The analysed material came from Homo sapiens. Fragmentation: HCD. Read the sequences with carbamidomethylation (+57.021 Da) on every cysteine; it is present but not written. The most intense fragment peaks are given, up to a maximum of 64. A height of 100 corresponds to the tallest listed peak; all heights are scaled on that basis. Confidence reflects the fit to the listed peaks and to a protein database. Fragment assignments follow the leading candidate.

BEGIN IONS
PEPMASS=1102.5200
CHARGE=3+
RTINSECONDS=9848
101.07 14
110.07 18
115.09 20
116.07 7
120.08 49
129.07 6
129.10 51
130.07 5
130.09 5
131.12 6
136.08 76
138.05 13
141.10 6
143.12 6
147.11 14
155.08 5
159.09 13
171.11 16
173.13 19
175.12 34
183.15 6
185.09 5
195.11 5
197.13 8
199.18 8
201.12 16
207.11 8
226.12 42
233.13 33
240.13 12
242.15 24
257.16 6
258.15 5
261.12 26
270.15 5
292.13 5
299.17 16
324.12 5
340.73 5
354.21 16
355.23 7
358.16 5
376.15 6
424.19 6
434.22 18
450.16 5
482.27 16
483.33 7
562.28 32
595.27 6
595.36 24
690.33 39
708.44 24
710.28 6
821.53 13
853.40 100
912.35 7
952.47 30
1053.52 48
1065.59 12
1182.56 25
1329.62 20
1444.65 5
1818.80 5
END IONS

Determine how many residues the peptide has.
The peptide is 27 residues long.

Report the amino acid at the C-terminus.
That is arginine (R).

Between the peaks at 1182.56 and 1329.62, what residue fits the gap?
Gap of 147.06 observed, consistent with residue mass 147.07 for phenylalanine (F).

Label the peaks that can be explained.
175.12 → y1+
434.22 → y3+
562.28 → y4+
690.33 → y5+
853.40 → y6+
952.47 → y7+
1053.52 → y8+
1182.56 → y9+
1329.62 → y10+
1444.65 → y11+
226.12 → b2+
354.21 → b3+
482.27 → b4+
595.36 → b5+
708.44 → b6+
821.53 → b7+
1065.59 → b9+
257.16 → y2-NH3+
233.13 → b4-NH3++
173.13 → TV-CO internal
201.12 → TV internal
242.15 → QL internal
261.12 → PY internal
292.13 → YQ internal
355.23 → QLI internal
358.16 → IED internal
376.15 → DPY internal
424.19 → PYY internal
450.16 → YGND internal
483.33 → KQLI internal
710.28 → PYYGND internal
101.07 → immonium Q
120.08 → immonium F
136.08 → immonium Y

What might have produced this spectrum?
PQKQLIIEDPYYGNDSDFETVYQQCVR
P(correct): 0.99